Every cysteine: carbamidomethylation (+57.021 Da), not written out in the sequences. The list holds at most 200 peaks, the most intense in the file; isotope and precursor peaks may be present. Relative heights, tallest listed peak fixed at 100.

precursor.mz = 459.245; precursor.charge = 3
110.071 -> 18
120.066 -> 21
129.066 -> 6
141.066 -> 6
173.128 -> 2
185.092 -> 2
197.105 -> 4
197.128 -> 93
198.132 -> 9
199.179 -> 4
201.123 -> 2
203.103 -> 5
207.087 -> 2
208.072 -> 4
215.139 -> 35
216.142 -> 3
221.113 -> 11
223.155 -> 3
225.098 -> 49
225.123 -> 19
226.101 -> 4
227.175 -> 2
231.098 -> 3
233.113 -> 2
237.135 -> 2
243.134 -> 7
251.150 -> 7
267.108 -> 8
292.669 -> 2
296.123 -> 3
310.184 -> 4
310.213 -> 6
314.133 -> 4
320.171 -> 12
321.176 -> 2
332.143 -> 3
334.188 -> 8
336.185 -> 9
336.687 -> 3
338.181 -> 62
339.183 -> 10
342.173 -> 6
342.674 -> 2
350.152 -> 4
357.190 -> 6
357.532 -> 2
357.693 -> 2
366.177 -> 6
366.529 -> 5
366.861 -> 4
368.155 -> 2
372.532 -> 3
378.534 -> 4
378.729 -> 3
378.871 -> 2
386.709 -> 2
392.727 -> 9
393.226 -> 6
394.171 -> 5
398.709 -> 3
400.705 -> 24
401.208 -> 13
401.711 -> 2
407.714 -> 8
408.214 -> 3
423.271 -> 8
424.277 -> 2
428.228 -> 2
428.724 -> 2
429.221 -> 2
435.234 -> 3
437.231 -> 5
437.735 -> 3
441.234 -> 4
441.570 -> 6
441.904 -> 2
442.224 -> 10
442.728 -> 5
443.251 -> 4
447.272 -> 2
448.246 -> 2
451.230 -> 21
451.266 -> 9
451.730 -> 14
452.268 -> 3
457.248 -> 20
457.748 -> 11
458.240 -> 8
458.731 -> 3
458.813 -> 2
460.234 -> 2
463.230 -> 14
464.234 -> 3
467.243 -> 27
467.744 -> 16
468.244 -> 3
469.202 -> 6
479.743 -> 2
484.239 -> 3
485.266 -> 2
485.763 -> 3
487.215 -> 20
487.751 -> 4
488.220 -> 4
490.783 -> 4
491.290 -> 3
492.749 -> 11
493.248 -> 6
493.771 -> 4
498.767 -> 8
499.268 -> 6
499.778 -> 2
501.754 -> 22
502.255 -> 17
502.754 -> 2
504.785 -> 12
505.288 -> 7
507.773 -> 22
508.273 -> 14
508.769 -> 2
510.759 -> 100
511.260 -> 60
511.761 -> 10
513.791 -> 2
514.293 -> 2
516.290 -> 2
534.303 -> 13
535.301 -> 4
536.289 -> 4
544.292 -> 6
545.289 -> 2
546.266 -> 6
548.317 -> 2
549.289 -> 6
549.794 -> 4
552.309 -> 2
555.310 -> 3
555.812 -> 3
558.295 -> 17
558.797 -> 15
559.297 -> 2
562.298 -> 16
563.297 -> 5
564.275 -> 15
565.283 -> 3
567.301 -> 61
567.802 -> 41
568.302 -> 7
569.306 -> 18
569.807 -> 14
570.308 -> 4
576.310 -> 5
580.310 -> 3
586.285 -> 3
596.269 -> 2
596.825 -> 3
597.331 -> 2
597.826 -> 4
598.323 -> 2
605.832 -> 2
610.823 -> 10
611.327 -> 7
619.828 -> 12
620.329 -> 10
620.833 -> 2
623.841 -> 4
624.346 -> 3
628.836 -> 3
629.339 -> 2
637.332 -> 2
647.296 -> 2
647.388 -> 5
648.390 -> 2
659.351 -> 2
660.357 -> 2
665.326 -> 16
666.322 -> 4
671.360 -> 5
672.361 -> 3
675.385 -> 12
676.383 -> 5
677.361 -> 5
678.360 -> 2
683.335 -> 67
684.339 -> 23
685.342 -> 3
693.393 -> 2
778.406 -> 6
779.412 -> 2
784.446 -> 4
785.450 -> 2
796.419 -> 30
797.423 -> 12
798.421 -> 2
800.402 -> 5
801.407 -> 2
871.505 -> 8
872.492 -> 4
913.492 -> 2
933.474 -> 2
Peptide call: ELISHLPVHETT
Confidence: very strong
Share of listed intensity explained: 71%; Bonds covered: 11 of 11; Precursor neutral mass: 1374.713 Da; Residues the ladder does not order: none
Peak identities: 510.759 is y9 2+ | 197.128 is internal PV | 683.335 is y6 | 338.181 is internal ISH | 567.301 is y10 2+ | 511.260 is y9 2+ 13C | 225.098 is internal SH | 567.802 is y10 2+ 13C | 215.139 is a2 | 796.419 is y7 | 467.243 is y8 2+ | 684.339 is y6 13C | 501.754 is y9-H2O 2+ | 120.066 is y1 | 487.215 is y4 | 225.123 is b2-H2O | 569.306 is b10-H2O 2+ | 110.071 is imm(H) | 502.255 is y9-H2O 2+ 13C | 558.295 is y10-H2O 2+ | 467.744 is y8 2+ 13C | 665.326 is y6-H2O | 562.298 is b5-H2O | 564.275 is internal PVHET | 558.797 is y10-H2O 2+ 13C | 463.230 is internal PVHE | 569.807 is b10-H2O 2+ 13C | 504.785 is b9-H2O 2+ | 797.423 is y7 13C | 320.171 is internal ISH-H2O | 619.828 is b11-H2O 2+ | 675.385 is b6-H2O | 221.113 is y2 | 511.761 is y9 2+ 13C2 | 339.183 is internal ISH 13C | 620.329 is b11-H2O 2+ 13C | 451.266 is internal LISH | 198.132 is internal PV 13C | 267.108 is internal HE | 871.505 is b8-H2O | 334.188 is internal PVH | 505.288 is b9-H2O 2+ 13C | 568.302 is y10 2+ 13C2 | 251.150 is internal HL | 243.134 is b2 | 342.173 is y6 2+ | 778.406 is y7-H2O | 310.213 is internal LPV | 469.202 is y4-H2O | 366.177 is internal VHE | 203.103 is y2-H2O | 563.297 is b5-H2O 13C | 676.383 is b6-H2O 13C | 378.534 is y10 3+ | 443.251 is b4 | 197.105 is internal SH-CO | 199.179 is internal LI-CO | 350.152 is y3 | 488.220 is y4 13C | 570.308 is b10-H2O 2+ 13C2 | 226.101 is internal SH 13C | 623.841 is y11 2+ | 565.283 is internal PVHET 13C | 332.143 is y3-H2O | 624.346 is y11 2+ 13C | 452.268 is internal LISH 13C | 685.342 is y6 13C2 | 223.155 is internal HL-CO | 398.709 is y7 2+ | 216.142 is a2 13C | 435.234 is internal SHLP | 628.836 is b11 2+ | 586.285 is y5 | 231.098 is internal ET | 464.234 is internal PVHE 13C | 580.310 is b5 | 468.244 is y8 2+ 13C2 | 513.791 is b9 2+ | 173.128 is internal IS-CO | 620.833 is b11-H2O 2+ 13C2 | 237.135 is internal VH | 933.474 is y8 | 201.123 is internal IS | 368.155 is internal HET | 514.293 is b9 2+ 13C | 779.412 is y7-H2O 13C | 227.175 is internal LI | 378.871 is y10 3+ 13C | 321.176 is internal ISH-H2O 13C | 629.339 is b11 2+ 13C | 502.754 is y9-H2O 2+ 13C2 | 559.297 is y10-H2O 2+ 13C2 | 207.087 is internal SH-H2O | 342.674 is y6 2+ 13C | 693.393 is b6 | 447.272 is internal HLPV | 798.421 is y7 13C2

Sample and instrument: Recorded for this sample: run type: standard. The fragmentation method was HCD. The sample consists of synthetic peptides.